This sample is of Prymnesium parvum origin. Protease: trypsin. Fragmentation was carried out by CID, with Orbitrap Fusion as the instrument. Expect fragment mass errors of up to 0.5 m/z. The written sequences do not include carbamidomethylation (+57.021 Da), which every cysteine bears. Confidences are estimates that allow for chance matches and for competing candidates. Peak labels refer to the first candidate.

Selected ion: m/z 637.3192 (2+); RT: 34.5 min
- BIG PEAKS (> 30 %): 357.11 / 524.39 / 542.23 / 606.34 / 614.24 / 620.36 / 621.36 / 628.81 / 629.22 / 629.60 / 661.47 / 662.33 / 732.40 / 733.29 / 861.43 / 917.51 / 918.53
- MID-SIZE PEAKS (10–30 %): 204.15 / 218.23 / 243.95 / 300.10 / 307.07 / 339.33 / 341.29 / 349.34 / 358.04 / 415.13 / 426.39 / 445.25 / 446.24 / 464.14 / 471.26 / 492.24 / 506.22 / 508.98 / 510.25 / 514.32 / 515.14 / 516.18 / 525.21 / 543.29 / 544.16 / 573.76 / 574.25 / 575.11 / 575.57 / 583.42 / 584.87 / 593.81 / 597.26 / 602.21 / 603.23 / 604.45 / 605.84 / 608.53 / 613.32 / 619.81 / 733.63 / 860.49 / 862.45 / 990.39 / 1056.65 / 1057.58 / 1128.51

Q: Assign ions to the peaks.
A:
218.23  y2
357.11  b4
358.04  b4 isotope
445.25  y4
471.26  b6
514.32  a7
542.23  b7
574.25  y5
613.32  b8
628.81  prec-H2O++
661.47  y6
732.40  y7
860.49  y9
917.51  y10
1056.65  b12

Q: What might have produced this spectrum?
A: GGELGGAASEQVAK
Certainty: secure, 99%